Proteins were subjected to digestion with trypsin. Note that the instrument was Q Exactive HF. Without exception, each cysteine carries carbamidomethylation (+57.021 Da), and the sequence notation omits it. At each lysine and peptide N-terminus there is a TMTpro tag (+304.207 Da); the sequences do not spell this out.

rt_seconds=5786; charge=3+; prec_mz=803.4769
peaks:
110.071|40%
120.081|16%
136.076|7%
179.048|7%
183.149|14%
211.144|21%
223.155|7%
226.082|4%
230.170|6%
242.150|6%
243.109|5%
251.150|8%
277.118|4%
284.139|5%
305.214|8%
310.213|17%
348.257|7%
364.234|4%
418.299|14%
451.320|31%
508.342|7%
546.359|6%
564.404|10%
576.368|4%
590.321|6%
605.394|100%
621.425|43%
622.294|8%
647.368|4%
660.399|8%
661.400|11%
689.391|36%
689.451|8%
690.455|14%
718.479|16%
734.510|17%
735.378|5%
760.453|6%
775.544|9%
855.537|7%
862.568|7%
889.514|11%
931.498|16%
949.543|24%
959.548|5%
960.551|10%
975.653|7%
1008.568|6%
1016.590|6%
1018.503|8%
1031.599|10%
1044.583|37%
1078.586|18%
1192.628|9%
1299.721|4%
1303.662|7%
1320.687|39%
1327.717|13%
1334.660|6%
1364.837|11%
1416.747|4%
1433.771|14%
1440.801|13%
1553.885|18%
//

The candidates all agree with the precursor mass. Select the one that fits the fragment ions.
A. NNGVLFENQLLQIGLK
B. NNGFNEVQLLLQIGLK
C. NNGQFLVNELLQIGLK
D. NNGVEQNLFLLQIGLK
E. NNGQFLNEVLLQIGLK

NNGVLFENQLLQIGLK (A). Matched b and y ion counts: 13 for A, 9 for B, 9 for C, 10 for D and 9 for E.

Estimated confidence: very strong
Explained peaks:
120.081: Imm-F
305.214: intact tag
451.320: y1
564.404: y2
590.321: b3
621.425: y3
661.400: a4
689.391: b4
734.510: y4
862.568: y5
949.543: b6
975.653: y6
1078.586: b7
1192.628: b8
1303.662: b9-NH3
1320.687: b9
1416.747: b10-NH3
1433.771: b10